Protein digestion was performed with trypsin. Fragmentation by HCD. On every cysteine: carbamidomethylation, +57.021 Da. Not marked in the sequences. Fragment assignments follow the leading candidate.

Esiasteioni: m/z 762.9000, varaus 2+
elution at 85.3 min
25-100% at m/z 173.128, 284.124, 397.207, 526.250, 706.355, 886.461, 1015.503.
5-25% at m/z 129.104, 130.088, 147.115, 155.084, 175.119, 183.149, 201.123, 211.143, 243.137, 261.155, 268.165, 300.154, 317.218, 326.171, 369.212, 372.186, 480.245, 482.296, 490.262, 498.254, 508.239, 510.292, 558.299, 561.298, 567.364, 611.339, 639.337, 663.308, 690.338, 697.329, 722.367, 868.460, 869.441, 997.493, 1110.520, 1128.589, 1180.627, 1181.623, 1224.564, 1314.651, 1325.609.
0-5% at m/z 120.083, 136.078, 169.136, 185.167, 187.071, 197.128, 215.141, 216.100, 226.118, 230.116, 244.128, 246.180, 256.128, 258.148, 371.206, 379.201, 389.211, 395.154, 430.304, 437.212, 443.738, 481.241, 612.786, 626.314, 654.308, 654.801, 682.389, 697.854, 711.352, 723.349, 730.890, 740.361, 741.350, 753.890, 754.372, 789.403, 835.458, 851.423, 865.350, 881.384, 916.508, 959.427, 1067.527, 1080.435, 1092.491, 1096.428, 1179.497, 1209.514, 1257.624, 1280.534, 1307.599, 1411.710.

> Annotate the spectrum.
147.115,y1 +K
261.155,y2 +N
389.211,y3 +Q
490.262,y4 +T
561.298,y5 +A
690.338,y6 +Q[+0.9840]
789.403,y7 +V
886.461,y8 +P
443.738,y8++
1015.503,y9 +E
1128.589,y10 +L
1257.624,y11 +E
1314.651,y12 +G
1411.710,y13 +P
706.355,y13++
211.143,b2 +LP
268.165,b3 +G
397.207,b4 +E
510.292,b5 +L
639.337,b6 +E
835.458,b8 +PV
130.088,y1-NH3
244.128,y2-NH3
372.186,y3-NH3
868.460,y8-H2O
869.441,y8-NH3
997.493,y9-H2O
379.201,b4-H2O
183.149,a2
369.212,a4
482.296,a5
611.339,a6
753.890,parent-H2O++
187.071,GE internal
197.128,PV internal
284.124,PGE internal
300.154,GEL internal
326.171,EPV internal
498.254,PVQ[+0.9840]AT internal
526.250,PGELE internal
626.314,PVQ[+0.9840]ATQ internal

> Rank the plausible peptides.
LPGELEPVQ[+0.9840]ATQNK
Certainty: 90%

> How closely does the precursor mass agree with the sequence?
From the calculated m/z, 762.8988, an error of +1.5 ppm follows.

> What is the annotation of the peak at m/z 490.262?
m/z 490.262, ion y4, the last 4 residues (TQNK), charge 1+.